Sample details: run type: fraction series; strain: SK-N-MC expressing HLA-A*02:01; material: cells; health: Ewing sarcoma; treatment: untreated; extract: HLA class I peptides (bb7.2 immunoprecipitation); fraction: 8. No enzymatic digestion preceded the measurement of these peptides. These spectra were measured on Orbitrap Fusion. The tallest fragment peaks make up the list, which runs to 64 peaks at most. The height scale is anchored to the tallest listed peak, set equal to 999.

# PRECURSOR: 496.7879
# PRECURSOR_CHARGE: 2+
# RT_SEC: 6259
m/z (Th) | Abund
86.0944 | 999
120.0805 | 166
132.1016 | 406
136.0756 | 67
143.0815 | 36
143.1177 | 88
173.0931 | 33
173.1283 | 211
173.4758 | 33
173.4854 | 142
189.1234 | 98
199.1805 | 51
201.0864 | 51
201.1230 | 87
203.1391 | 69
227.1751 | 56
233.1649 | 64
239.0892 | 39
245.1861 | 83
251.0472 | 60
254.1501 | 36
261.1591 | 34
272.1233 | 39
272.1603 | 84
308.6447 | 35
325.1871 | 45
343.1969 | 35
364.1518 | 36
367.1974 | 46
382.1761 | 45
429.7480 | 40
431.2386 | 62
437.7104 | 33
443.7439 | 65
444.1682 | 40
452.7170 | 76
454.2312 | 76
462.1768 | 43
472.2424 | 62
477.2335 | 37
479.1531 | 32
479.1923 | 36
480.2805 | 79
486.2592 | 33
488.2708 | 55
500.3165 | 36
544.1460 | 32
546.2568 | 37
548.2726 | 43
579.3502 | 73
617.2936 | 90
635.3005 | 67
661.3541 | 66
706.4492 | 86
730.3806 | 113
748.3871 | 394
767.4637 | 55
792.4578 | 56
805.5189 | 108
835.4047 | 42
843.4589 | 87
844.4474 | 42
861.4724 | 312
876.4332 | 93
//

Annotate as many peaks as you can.
132.1016 y1, 245.1861 y2, 792.4578 y7, 201.1230 b2, 272.1603 b3, 343.1969 b4, 472.2424 b5, 635.3005 b6, 748.3871 b7, 861.4724 b8, 227.1751 y2-H2O, 254.1501 b3-H2O, 325.1871 b4-H2O, 454.2312 b5-H2O, 617.2936 b6-H2O, 730.3806 b7-H2O, 843.4589 b8-H2O, 173.1283 a2, 488.2708 precursor-NH3++, 143.0815 internal AA, 173.0931 internal AE-CO, 201.0864 internal AE, 272.1233 internal AAE, 364.1518 internal AEY, 477.2335 internal AEYL, 86.0944 immonium L/I, 136.0756 immonium Y

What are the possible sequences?
1. SLAAEYLIL	confident

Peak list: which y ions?
y1, y2 and y7.